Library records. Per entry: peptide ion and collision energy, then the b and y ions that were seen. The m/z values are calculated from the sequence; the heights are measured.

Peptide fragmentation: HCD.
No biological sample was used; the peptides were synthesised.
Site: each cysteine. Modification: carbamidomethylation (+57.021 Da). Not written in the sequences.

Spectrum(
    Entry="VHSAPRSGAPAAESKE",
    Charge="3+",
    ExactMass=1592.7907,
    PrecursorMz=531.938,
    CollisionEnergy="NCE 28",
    ms2=[(1231.618,1,"b13+"),(1102.575,1,"b12+"),(1031.538,1,"b11+"),(946.448,1,"y10+"),(863.448,2,"b9+"),(747.868,3,"y15++"),(731.357,2,"y7+"),(723.876,2,"b15++"),(679.339,100,"y14++"),(659.829,12,"b14++"),(635.823,8,"y13++"),(634.304,1,"y6+"),(616.313,22,"b13++"),(600.304,6,"y12++"),(563.267,1,"y5+"),(551.791,9,"b12++"),(516.273,5,"b11++"),(492.230,1,"y4+"),(480.754,1,"b10++"),(432.228,3,"b9++"),(396.709,1,"b8++"),(395.204,2,"b4+"),(368.198,1,"b7++"),(366.182,5,"y7++"),(363.187,13,"y3+"),(324.682,1,"b6++"),(324.167,5,"b3+"),(276.155,6,"y2+"),(237.135,57,"b2+"),(148.060,5,"y1+")]
)

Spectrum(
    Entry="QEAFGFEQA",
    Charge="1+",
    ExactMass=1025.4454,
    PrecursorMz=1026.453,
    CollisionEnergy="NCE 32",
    ms2=[(937.405,4,"b8+"),(809.346,8,"b7+"),(769.352,3,"y7+"),(698.314,8,"y6+"),(680.304,14,"b6+"),(551.246,5,"y5+"),(533.235,19,"b5+"),(494.225,5,"y4+"),(476.214,13,"b4+"),(347.156,10,"y3+"),(329.146,100,"b3+"),(258.108,76,"b2+"),(218.114,34,"y2+")]
)

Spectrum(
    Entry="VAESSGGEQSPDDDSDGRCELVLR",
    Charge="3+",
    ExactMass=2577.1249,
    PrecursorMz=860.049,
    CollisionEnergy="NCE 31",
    ms2=[(1240.036,11,"y23++"),(1204.517,29,"y22++"),(1139.996,70,"y21++"),(1096.480,54,"y20++"),(1052.964,76,"y19++"),(1024.453,44,"y18++"),(1002.551,17,"y8+"),(995.942,15,"y17++"),(931.421,38,"y16++"),(867.392,79,"y15++"),(845.364,4,"b9+"),(823.876,100,"y14++"),(789.429,4,"y6+"),(775.349,7,"y13++"),(717.836,39,"y12++"),(717.305,4,"b8+"),(660.322,35,"y11++"),(602.809,35,"y10++"),(501.779,32,"y8++"),(500.355,8,"y4+"),(387.187,6,"b4+"),(300.155,24,"b3+"),(288.203,4,"y2+"),(175.119,16,"y1+"),(171.113,68,"b2+")]
)

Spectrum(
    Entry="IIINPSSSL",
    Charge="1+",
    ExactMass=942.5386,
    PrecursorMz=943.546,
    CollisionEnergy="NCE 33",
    ms2=[(812.451,1,"b8+"),(725.419,1,"b7+"),(717.378,1,"y7+"),(638.387,1,"b6+"),(604.294,11,"y6+"),(551.355,2,"b5+"),(490.251,100,"y5+"),(454.302,10,"b4+"),(393.198,5,"y4+"),(340.259,12,"b3+"),(306.166,8,"y3+"),(227.175,48,"b2+"),(219.134,8,"y2+"),(132.102,2,"y1+")]
)

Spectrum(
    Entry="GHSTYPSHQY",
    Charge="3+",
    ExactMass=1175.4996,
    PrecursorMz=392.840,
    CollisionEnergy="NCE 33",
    ms2=[(631.283,29,"y5+"),(546.231,6,"b5+"),(534.231,21,"y4+"),(448.201,5,"y7++"),(447.199,21,"y3+"),(383.167,29,"b4+"),(316.145,11,"y5++"),(310.140,12,"y2+"),(282.120,28,"b3+"),(195.088,100,"b2+"),(182.081,9,"y1+")]
)

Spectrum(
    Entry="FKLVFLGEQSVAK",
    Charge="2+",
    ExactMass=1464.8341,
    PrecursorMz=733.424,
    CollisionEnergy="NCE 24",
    ms2=[(1248.699,9,"b11+"),(1190.678,92,"y11+"),(1077.594,70,"y10+"),(978.525,100,"y9+"),(831.457,47,"y8+"),(748.476,29,"b6+"),(718.373,63,"y7+"),(659.890,11,"y12++"),(635.392,22,"b5+"),(532.309,8,"y5+"),(488.323,48,"b4+"),(404.250,11,"y4+"),(389.255,35,"b3+"),(317.218,7,"y3+"),(276.171,77,"b2+"),(218.150,12,"y2+"),(147.113,16,"y1+")]
)